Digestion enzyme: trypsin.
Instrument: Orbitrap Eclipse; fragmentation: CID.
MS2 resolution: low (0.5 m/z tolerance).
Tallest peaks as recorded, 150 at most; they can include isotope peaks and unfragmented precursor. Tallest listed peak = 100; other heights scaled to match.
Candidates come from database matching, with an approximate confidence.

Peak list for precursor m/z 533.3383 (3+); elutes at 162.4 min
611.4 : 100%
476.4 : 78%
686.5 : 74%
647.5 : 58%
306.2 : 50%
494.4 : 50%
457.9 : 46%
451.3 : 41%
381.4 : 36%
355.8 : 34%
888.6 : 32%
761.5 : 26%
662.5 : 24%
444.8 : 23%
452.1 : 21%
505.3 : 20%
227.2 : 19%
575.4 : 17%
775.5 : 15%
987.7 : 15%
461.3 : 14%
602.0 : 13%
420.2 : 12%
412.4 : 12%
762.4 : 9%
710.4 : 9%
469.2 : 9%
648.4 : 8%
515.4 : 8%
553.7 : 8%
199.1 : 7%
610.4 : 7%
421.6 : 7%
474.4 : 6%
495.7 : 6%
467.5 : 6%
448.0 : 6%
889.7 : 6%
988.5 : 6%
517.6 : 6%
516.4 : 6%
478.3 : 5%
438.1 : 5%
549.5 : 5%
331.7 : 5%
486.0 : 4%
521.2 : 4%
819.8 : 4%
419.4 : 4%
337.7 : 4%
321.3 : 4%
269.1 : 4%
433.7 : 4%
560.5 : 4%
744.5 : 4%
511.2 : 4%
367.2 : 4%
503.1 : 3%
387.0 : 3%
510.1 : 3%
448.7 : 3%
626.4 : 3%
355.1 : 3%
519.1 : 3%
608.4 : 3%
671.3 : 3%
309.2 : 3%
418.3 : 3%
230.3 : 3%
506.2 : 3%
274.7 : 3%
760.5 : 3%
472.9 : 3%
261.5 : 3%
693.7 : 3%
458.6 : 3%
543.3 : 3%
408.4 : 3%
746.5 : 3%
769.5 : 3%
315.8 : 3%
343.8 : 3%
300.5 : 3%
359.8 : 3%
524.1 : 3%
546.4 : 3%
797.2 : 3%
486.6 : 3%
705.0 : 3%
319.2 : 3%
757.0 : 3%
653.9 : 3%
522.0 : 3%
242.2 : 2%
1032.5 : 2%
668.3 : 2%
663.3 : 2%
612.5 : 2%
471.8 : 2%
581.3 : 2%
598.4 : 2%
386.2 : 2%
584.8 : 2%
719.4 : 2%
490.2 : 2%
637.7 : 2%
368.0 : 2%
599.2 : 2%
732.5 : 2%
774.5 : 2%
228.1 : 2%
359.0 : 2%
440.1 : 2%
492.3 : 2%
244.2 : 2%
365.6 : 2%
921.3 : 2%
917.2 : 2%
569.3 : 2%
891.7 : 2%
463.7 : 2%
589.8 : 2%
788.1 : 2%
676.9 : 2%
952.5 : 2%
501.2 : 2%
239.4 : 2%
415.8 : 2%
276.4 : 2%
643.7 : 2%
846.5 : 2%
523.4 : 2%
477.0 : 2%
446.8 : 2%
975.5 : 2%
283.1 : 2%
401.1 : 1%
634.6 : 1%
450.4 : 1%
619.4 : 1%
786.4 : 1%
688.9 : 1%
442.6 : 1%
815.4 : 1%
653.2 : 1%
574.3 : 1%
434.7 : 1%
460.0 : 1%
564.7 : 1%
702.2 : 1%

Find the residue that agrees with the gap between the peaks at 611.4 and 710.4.
gap=99.0; residue=valine (V); residue mass=99.1

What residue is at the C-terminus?
Lysine (K).

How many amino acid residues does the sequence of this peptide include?
It contains 11 residues.

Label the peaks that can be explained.
451.3 → y1 +K[TMTpro]
611.4 → y2 +C[Carbamidomethyl]
710.4 → y3 +V
355.8 → y3 2+
412.4 → y4 2+ +I
476.4 → y5 2+ +Q
686.5 → y9 2+
227.2 → b2 +LL
647.5 → b6
775.5 → b7 +Q
888.6 → b8 +I
444.8 → b8 2+
987.7 → b9 +V
494.4 → b9 2+
306.2 → y2 2+ or b3-H2O
612.5 → y2 M+1
648.4 → b6 M+1
889.7 → b8 M+1
988.5 → b9 M+1

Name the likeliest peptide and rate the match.
LLPPLLQIVC[Carbamidomethyl]K[TMTpro] 0.99

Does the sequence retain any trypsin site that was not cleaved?
No.

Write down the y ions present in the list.
y1, y2, y3, y4, y5 and y9.

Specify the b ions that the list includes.
b2, b6, b7, b8 and b9.